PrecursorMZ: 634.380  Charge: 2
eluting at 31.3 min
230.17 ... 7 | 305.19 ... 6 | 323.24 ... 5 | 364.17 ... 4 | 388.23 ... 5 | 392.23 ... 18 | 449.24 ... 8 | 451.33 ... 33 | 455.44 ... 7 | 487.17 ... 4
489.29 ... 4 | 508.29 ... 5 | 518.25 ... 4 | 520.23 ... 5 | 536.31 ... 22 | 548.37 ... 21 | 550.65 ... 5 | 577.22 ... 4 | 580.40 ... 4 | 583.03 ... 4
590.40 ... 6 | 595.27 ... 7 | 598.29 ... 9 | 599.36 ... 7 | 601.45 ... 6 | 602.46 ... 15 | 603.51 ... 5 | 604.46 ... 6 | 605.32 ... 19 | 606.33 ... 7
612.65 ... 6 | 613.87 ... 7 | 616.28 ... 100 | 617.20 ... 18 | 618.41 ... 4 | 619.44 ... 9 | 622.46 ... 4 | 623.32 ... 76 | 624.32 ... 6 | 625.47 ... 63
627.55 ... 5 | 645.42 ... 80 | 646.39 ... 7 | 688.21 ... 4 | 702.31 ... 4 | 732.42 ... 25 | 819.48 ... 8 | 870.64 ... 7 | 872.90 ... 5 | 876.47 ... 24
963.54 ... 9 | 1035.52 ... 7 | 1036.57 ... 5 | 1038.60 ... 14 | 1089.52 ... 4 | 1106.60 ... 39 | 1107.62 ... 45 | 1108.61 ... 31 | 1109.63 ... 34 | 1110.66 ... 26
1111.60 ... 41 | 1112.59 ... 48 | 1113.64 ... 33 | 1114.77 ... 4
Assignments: 364.17 a1 | 392.23 b1 | 449.24 b2 | 451.33 y1 | 508.29 a3 | 518.25 b3-H2O | 536.31 b3 | 548.37 y2 | 605.32 b4-H2O | 606.33 b4-H2O iso1 | 623.32 b4 | 624.32 b4 iso1 | 625.47 precursor-H2O(2+) | 645.42 y3 | 646.39 y3 iso1 | 702.31 b5-H2O | 732.42 y4 | 819.48 y5 | 876.47 y6
Best candidate: (+304.21)-SGSSPPK(+304.21)
Certainty: confident, 99%
Elemental formula: C43[13C]14H96N10[15N]4O17
Intensity explained: 41%
Bonds covered: 6 of 6
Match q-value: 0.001
Measured neutral mass: 1266.745 Da

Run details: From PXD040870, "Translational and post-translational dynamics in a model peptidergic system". The sample under study is from Rattus norvegicus. Experimental condition: strain: Sprague Dawley; material: supraoptic nucleus (neuronal cell bodies); group: treatments mixed within TMT plex: control and 48 h water deprivation; fraction: 13. Protease: trypsin. The measurements used Orbitrap Fusion Lumos as the mass spectrometer and CID for fragmentation. Low-resolution MS/MS; allow 0.5 m/z on fragment masses.